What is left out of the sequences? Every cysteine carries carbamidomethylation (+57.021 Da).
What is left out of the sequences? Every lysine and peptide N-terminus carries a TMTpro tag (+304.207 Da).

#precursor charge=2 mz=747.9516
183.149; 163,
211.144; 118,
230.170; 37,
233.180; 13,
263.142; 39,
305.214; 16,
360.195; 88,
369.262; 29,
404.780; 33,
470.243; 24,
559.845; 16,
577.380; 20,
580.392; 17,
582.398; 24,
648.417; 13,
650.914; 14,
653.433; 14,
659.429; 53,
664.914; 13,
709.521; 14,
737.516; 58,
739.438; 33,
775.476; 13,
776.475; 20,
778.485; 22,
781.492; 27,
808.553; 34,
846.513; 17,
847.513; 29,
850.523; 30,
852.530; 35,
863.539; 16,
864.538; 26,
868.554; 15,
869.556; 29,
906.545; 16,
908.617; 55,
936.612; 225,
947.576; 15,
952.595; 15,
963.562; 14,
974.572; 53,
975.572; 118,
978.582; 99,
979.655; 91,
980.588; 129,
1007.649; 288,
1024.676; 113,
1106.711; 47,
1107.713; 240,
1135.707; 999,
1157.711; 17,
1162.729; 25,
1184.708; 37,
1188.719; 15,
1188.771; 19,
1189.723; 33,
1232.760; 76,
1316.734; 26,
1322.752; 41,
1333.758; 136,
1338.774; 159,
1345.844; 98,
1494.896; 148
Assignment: KAQAQPIM 0.99
Modifications: only the fixed ones; Monoisotopic mass: 1493.8885 Da; Error: +0.1 ppm; Bond coverage: 7 of 7; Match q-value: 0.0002; Neutral mass: 1493.889 Da
Fragment ions: y2 263.142 | y3 360.195 | b1 737.516 | b2 808.553 | b3 936.612 | b4 1007.649 | b5 1135.707 | b6 1232.760 | b7 1345.844 | y4-H2O 470.243 | b5-NH3 2+ 559.845 | b7-NH3 2+ 664.914 | a1 709.521 | a3 908.617 | a4 979.655 | a5 1107.713 | precursor-NH3 2+ 739.438 | precursor 1494.896 | PI-CO internal 183.149 | PI internal 211.144 | tag ion 305.214

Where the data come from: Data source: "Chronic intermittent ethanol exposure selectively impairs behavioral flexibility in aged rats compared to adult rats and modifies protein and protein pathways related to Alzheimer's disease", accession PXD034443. The biological material was derived from Rattus norvegicus. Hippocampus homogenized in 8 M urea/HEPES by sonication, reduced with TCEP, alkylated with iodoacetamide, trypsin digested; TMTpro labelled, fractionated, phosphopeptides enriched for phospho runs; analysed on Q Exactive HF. Sample conditions: material: hippocampus; time: young adult (8 weeks old at start); tmt mix: ethanol gavage and water gavage rats; fraction: 11. The digest was prepared with trypsin. Tandem mass spectra were obtained on Q Exactive HF.